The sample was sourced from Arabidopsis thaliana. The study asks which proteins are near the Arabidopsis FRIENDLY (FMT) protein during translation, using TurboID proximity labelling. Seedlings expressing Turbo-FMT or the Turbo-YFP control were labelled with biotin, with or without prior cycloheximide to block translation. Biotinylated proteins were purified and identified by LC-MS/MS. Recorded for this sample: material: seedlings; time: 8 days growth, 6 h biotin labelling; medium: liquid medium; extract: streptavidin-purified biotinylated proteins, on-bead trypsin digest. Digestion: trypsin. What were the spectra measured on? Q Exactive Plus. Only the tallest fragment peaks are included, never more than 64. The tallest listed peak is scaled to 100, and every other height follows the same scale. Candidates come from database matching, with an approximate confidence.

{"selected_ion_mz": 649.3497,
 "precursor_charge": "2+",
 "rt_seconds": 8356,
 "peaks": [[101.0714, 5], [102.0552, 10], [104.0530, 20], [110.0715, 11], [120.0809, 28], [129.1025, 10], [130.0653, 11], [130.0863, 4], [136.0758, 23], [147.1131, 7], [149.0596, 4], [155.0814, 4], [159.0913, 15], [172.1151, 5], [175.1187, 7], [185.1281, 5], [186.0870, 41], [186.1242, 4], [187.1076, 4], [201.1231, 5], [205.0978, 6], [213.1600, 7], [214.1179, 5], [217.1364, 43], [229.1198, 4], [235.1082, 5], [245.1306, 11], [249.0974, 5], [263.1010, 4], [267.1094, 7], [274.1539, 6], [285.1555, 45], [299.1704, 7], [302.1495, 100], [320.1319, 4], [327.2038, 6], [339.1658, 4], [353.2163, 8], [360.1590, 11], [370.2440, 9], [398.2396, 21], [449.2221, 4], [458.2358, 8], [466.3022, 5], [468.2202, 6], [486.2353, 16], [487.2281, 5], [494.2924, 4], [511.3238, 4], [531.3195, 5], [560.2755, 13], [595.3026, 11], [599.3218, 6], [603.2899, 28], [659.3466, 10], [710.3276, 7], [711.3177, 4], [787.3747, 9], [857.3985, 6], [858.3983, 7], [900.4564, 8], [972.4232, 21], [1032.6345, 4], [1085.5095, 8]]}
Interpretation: ANVLLPSPGFPW (99%)
Molecular formula: C64H92N14O15; Monoisotopic mass: 1296.6867 Da; Share of listed intensity explained: 51%; Bonds covered: 8 of 11
Peak identities: 120.0809 -> F immonium, 155.0814 -> int(PG), 159.0913 -> W immonium, 186.0870 -> b2, 186.1242 -> int(NV-CO), 205.0978 -> y1, 213.1600 -> int(VL), 214.1179 -> int(NV), 245.1306 -> int(FP), 285.1555 -> b3, 302.1495 -> y2, 327.2038 -> int(NVL), 339.1658 -> int(PSPG), 370.2440 -> a4, 398.2396 -> b4, 449.2221 -> y3, 486.2353 -> int(PSPGF), 494.2924 -> b5-NH3, 511.3238 -> b5, 603.2899 -> y5, 787.3747 -> y7, 900.4564 -> y8